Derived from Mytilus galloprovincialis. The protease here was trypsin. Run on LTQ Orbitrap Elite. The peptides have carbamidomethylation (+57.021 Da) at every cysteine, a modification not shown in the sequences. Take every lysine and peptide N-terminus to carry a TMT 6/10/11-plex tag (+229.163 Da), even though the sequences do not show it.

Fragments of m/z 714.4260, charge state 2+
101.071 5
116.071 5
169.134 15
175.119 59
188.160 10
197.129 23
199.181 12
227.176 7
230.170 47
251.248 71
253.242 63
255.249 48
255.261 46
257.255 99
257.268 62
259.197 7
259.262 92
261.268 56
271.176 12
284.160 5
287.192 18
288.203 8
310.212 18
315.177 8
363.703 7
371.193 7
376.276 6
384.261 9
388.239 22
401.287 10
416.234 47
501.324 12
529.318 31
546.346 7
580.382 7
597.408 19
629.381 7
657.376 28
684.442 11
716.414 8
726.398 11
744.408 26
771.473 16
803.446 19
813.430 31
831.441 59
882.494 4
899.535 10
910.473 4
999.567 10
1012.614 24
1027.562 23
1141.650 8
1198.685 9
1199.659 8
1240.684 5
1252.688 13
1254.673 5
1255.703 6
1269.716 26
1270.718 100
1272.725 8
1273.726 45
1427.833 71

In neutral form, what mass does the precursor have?
1426.837 Da, the result of (m/z minus 1.00728) times 2.

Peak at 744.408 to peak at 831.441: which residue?
Measured gap 87.033 versus residue mass 87.032: a match to serine (S).

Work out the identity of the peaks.
y(1) +R at 175.119, y(2) +I at 288.203, y(3) +L at 401.287, y(5) +PV at 597.408, y(6) +S at 684.442, y(7) +S at 771.473, y(8) +Q at 899.535, y(9) +L at 1012.614, y(10) +E at 1141.650, b(1) +G at 287.192, b(2) +E at 416.234, b(3) +L at 529.318, b(4) +Q at 657.376, b(5) +S at 744.408, b(6) +S at 831.441, b(8) +PV at 1027.562, y(2)-17 at 271.176, y(3)-17 at 384.261, y(5)-17 at 580.382, b(5)-18 at 726.398, b(6)-18 at 813.430, a(1) at 259.197, a(2) at 388.239, a(3) at 501.324, a(4) at 629.381, a(5) at 716.414, a(6) at 803.446, a(8) at 999.567, parent at 1427.833, internal-SPV at 284.160, internal-PVL at 310.212, internal-ELQ at 371.193, Q immonium at 101.071, tag ion at 230.170

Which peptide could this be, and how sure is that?
GELQSSPVLIR
Confidence: 99%
Competing matches: none found

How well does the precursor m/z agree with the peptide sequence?
The error is +1.9 ppm relative to the theoretical m/z of 714.4246.